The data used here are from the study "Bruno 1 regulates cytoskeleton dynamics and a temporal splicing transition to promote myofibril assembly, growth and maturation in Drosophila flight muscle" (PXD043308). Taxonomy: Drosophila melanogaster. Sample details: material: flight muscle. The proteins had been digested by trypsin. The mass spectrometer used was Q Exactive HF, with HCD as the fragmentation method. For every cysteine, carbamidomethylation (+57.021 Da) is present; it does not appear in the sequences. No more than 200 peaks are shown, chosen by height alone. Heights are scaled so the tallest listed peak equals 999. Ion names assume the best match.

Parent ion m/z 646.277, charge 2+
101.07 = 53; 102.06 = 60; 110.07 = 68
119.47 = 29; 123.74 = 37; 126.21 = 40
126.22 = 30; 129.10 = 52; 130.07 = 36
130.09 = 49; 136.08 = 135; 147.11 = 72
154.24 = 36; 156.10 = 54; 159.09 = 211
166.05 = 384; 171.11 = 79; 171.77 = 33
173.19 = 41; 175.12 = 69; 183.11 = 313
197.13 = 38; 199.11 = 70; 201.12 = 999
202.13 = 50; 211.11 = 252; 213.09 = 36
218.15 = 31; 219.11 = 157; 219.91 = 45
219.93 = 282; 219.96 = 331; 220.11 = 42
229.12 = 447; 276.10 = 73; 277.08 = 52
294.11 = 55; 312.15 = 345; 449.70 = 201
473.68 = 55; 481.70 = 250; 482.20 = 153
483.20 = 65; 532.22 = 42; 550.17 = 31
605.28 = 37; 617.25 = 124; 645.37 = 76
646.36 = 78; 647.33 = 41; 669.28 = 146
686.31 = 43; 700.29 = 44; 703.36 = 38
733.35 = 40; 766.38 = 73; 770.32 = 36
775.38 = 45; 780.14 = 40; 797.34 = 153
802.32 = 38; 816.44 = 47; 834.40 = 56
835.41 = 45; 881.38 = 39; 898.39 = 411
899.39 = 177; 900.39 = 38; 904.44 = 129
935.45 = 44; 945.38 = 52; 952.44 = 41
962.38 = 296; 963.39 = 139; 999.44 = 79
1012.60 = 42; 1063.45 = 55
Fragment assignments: 166.05 is y1+ | 294.11 is y2+ | 617.25 is y4+ | 962.38 is y7+ | 481.70 is y7++ | 1063.45 is y8+ | 532.22 is y8++ | 229.12 is b2+ | 276.10 is y2-H2O+ | 277.08 is y2-NH3+ | 898.39 is y7-CH4SO+ | 449.70 is y7-CH4SO++ | 999.44 is y8-CH4SO+ | 211.11 is b2-H2O+ | 312.15 is b3-H2O+ | 102.06 is a1+ | 201.12 is a2+ | 171.11 is int TP-CO | 199.11 is int TP | 483.20 is int PTM(ox)H | 669.28 is int PTM(ox)HW | 797.34 is int PTM(ox)HWQ | 101.07 is Q immonium | 110.07 is H immonium | 159.09 is W immonium | 202.13 is a2+ iso1 | 482.20 is y7++ iso1 | 899.39 is y7-CH4SO+ iso1 | 900.39 is y7-CH4SO+ iso2 | 963.39 is y7+ iso1
Best match: EVTPTM(ox)HWQM(ox)
P(correct): 98%
Cleavages seen: 5 of 9; Taxon: Drosophila melanogaster; Stretches of unproven order: E1-V2, P4-M6, H7-W8